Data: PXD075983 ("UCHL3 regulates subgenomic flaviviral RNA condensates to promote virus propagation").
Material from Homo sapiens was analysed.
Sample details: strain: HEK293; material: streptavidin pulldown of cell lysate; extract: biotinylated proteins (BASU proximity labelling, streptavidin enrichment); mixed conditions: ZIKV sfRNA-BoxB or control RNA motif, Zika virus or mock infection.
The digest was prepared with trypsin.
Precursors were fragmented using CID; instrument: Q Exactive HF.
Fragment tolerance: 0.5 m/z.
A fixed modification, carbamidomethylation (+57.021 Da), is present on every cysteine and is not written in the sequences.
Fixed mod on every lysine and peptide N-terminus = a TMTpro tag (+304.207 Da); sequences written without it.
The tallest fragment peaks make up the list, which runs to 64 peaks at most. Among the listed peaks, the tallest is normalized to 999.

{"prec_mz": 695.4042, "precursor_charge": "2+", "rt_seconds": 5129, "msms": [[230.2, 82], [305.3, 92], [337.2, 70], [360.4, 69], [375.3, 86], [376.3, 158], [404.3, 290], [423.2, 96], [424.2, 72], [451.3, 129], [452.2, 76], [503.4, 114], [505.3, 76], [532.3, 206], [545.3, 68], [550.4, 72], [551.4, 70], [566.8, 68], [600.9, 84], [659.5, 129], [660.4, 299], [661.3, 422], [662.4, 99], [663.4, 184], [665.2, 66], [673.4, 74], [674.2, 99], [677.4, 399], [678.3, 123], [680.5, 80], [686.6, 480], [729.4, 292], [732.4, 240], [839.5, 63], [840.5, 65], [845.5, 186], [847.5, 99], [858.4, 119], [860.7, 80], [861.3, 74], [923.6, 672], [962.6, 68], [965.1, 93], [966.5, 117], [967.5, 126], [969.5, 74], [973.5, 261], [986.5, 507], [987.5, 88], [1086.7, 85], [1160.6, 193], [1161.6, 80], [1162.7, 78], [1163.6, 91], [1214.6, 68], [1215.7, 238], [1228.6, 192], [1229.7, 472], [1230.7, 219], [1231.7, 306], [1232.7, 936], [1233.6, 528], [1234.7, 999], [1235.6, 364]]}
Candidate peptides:
1. VQEALQIER (confidence 0.99)
Modified residues: only the fixed ones; Molecular formula: C54[13C]7H105N15[15N]2O19; Precursor error: -0.7 ppm; Share of listed intensity explained: 31%; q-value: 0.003
Matched peaks:
ion	m/z
y8+	986.5
precursor-H2O++	686.6
b3+	661.3
y6+	729.4
b1+	404.3
b6+	973.5
b4+	732.4
b8+	1215.7
b2+	532.3
b5+	845.5
a1+	376.3
y7+	858.4
b3+ iso1	662.4
y8+ iso1	987.5
b7+	1086.7
y8-NH3+	969.5
y4+	545.3
y7-H2O+	840.5